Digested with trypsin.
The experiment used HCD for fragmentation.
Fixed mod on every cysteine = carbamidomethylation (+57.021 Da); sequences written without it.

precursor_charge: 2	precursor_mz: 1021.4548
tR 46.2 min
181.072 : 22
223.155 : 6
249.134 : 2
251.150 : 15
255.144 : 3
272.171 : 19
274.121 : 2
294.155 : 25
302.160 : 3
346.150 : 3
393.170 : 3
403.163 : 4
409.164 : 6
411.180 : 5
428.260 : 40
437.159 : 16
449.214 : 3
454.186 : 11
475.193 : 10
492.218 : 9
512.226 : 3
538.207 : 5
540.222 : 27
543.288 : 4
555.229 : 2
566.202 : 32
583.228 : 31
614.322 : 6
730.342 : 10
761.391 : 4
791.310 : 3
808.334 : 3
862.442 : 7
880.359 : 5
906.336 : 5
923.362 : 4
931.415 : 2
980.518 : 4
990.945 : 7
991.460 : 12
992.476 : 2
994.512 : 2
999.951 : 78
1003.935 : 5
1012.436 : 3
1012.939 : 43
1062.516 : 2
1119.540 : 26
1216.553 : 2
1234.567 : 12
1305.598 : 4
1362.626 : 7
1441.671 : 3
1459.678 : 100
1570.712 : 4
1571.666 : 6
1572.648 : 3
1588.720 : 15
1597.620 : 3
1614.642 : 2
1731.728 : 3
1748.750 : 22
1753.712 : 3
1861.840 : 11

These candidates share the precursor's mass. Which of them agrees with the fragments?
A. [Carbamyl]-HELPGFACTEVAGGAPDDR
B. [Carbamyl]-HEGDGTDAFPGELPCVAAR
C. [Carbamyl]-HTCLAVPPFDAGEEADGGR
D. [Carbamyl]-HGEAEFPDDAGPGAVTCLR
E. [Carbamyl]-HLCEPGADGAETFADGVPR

E, namely [Carbamyl]-HLCEPGADGAETFADGVPR. Per candidate, the matched b and y ions number 3 for A, 3 for B, 4 for C, 3 for D and 24 for E.

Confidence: 99%
Explained peaks:
ion	m/z
b1	181.072
y2-NH3	255.144
y2	272.171
int LC	274.121
b2	294.155
int LCE	403.163
y4	428.260
b3	454.186
y5	543.288
a4	555.229
b4	583.228
y6	614.322
y15++	730.342
y7	761.391
b7	808.334
y8	862.442
b8	923.362
y18++	931.415
prec-NH3++	1012.939
y10	1062.516
y11	1119.540
y12-H2O	1216.553
y12	1234.567
y13	1305.598
y14	1362.626
y15-H2O	1441.671
y15	1459.678
y16-H2O	1570.712
y16	1588.720
b15	1614.642
y17-NH3	1731.728
y17	1748.750
y18	1861.840